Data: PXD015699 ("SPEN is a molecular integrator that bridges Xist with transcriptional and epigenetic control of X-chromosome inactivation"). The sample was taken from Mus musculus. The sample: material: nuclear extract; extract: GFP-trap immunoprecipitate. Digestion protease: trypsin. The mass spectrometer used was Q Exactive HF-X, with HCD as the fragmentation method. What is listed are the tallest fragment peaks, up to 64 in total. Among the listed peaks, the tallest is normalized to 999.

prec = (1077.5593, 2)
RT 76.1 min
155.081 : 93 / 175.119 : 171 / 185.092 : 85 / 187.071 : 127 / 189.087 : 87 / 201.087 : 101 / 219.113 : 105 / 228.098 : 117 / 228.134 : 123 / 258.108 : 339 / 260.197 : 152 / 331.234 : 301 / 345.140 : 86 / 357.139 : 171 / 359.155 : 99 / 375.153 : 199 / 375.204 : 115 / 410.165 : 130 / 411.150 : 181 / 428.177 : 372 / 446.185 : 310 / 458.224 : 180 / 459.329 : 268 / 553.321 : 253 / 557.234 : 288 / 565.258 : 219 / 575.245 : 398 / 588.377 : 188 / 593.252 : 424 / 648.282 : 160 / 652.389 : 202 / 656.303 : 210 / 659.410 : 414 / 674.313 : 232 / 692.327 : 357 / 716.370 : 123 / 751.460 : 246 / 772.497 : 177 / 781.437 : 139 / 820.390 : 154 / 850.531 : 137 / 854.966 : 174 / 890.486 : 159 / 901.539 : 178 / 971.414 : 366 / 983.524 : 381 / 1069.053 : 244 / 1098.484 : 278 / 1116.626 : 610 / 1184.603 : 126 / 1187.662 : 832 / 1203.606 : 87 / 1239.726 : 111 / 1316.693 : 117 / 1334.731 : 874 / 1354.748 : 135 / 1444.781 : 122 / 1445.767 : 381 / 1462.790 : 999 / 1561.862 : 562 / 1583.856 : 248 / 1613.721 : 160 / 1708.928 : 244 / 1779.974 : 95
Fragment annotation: [(260.197, "y2 +LK"), (331.234, "y3 +A"), (459.329, "y4 +K"), (588.377, "y5 +E"), (659.410, "y6 +A"), (772.497, "y7 +I"), (901.539, "y8 +E"), (1116.626, "y10 +SQ"), (1187.662, "y11 +A"), (1334.731, "y12 +F"), (1462.790, "y13 +Q"), (1561.862, "y14 +V"), (781.437, "y14^2"), (1708.928, "y15 +F"), (854.966, "y15^2"), (1779.974, "y16 +A"), (890.486, "y16^2"), (983.524, "y18^2 +GE"), (189.087, "b2 +ST"), (375.153, "b4 +GE"), (446.185, "b5 +A"), (593.252, "b6 +F"), (692.327, "b7 +V"), (820.390, "b8 +Q"), (1444.781, "y13-H2O"), (1445.767, "y13-NH3"), (228.098, "b3-H2O"), (357.139, "b4-H2O"), (428.177, "b5-H2O"), (575.245, "b6-H2O"), (674.313, "b7-H2O"), (565.258, "a6"), (1069.053, "p-NH3^2"), (187.071, "int(GE)"), (201.087, "int(EA)"), (219.113, "int(AF)"), (228.134, "int(VQ)"), (258.108, "int(QE)"), (345.140, "int(SQE)"), (359.155, "int(TGEA)"), (375.204, "int(FVQ)"), (458.224, "int(SQEI)")]
Likeliest peptide: STGEAFVQFASQEIAEKALK (prob. 0.99)
Modified residues: none
Chemical formula: C96H152N24O32
Calculated monoisotopic mass: 2153.1004 Da
Precursor mass error: +1.7 ppm
Share of listed intensity explained: 75%
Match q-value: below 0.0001
Neutral mass: 2153.104 Da